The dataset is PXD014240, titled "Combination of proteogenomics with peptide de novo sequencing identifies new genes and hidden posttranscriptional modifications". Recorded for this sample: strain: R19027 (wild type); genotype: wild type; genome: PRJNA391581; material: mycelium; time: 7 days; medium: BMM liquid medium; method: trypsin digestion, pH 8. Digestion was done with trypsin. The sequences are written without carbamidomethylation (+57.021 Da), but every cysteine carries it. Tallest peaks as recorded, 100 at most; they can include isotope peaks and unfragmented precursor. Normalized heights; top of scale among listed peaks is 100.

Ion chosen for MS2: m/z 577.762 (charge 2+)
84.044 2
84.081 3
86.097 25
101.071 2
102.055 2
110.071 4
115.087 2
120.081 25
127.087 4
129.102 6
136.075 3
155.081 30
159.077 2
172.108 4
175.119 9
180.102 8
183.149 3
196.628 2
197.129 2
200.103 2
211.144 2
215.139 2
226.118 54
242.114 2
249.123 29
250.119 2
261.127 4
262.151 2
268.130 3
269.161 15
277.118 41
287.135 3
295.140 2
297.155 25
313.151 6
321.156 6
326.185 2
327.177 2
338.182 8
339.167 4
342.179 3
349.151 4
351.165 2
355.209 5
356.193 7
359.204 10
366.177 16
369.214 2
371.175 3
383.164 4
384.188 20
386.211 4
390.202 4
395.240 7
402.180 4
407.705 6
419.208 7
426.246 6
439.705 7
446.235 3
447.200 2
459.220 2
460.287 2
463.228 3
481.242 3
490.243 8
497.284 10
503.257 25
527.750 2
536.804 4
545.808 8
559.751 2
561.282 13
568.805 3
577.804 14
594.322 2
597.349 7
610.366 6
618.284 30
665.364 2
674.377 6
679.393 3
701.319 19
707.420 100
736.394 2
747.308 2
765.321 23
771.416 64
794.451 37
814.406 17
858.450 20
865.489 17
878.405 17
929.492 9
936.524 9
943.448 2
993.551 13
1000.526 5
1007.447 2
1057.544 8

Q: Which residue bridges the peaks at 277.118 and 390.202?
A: That is a gap of 113.084, so it matches leucine or isoleucine (L/I) (residue mass 113.084).

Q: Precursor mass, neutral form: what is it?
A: Neutral mass: 1153.509 Da; formula: (m/z − 1.00728) × 2.

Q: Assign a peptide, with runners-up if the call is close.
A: FEIM(ox)DGSPSR (near certain, 99%)

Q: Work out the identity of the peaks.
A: b2 277.118, y6 618.284, a2 249.123, y5 503.257, F immonium 120.081, L/I immonium 86.097, y7 765.321, y7-CH4SO 701.319, y8 878.405, y8-CH4SO 814.406, y3 359.204, y1 175.119, y8(2+) 439.705, y8-CH4SO(2+) 407.705, y7(2+) 383.164, b3 390.202, y4 446.235, y3-NH3 342.179, y2 262.151, E immonium 102.055, y9 1007.447, y9-CH4SO 943.448, y7-H2O 747.308, int GSP 242.114, E-H2O immonium 84.044, y7-CH4SO(2+) 351.165

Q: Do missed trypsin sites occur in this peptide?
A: Missed cleavages: none.

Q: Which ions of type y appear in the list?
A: y1, y2, y3, y4, y5, y6, y7, y8 and y9.

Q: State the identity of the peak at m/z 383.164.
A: Identity of m/z 383.164: y7(2+) - the last 7 residues (MDGSPSR), charge 2+.

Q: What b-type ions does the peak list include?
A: b2 and b3.